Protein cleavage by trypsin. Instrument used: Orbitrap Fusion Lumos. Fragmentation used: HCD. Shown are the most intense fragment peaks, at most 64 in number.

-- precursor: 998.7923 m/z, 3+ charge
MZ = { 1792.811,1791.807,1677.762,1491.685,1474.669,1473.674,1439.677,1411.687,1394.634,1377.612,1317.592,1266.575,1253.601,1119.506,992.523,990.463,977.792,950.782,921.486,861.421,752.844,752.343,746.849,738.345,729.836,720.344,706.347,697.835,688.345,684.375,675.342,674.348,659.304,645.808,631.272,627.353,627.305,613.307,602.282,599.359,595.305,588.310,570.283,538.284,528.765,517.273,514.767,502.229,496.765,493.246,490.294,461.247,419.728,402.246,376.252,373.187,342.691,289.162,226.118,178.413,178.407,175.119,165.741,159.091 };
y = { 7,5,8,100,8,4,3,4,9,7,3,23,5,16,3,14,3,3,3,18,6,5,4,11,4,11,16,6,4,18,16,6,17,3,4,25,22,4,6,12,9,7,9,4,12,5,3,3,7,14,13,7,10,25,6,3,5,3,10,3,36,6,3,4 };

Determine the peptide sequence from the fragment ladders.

Precursor at m/z 998.7923 and 3+, hence neutral mass 2993.355 Da.

y series from the C-terminal end, starting value H2O + H+ (19.018):
y1 175.119: +156.101 = R
y2 289.162: +114.043 = N
y3 402.246: +113.084 = L/I
y4 517.273: +115.027 = D
y5 588.310: +71.037 = A
y6 675.342: +87.032 = S
y7 861.421: +186.079 = W
y8 990.463: +129.042 = E
y9 1119.506: +129.043 = E
y10 1266.575: +147.069 = F
y11 1394.634: +128.059 = Q
y12 1491.685: +97.051 = P
y13 1677.762: +186.077 = W
y14 1791.807: +114.045 = N
From the final y ion to the full peptide (MH+): 1202.56 = an open gap

b fragments, read from the N-terminus, starting with one proton (1.007):
b1 376.252: +375.245 = A with the terminal +304.21
b2 490.294: +114.042 = N
b3 627.353: +137.059 = H
b4 684.375: +57.022 = G
b 1317.592: +633.217 = an open gap

From b 684.375, y 1791.807 and the neutral mass: 519.19 = an open gap

That gives (+304.21)-ANHG<519.19>NWPQFEEWSADLNR; these steps do not settle the rest. L = Leu or Ile.

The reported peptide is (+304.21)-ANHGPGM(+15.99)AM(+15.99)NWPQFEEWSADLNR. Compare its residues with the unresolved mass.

The gap of 519.19 is PGM(+15.99)AM(+15.99), calculated 519.182.
The whole peptide comes to 2993.351 Da, against 2993.355 measured.

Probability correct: 99%
Labelled peaks:
mz,ion
1491.685,y12
402.246,y3
627.353,b3
1266.575,y10
861.421,y7
684.375,b4
659.304,b10^2
1119.506,y9
675.342,y6
990.463,y8
493.246,b7^2
490.294,b2
599.359,a3
528.765,b8^2
226.118,internal PQ
419.728,b6^2
1394.634,y11
1474.669,y12-NH3
1677.762,y13
1377.612,y11-NH3
588.310,y5
1792.811,y14 iso1
376.252,b1
602.282,b9^2
752.844,b11^2 iso1
175.119,y1
342.691,b4^2
752.343,b11^2
1791.807,y14
517.273,y4
1253.601,b10-CH4SO
159.091,imm W
1473.674,y12-H2O
631.272,internal PQFEE
1439.677,b11-CH4SO
502.229,internal PQFE
921.486,b7-CH4SO
373.187,internal PQF
992.523,b8-CH4SO
289.162,y2
1317.592,b10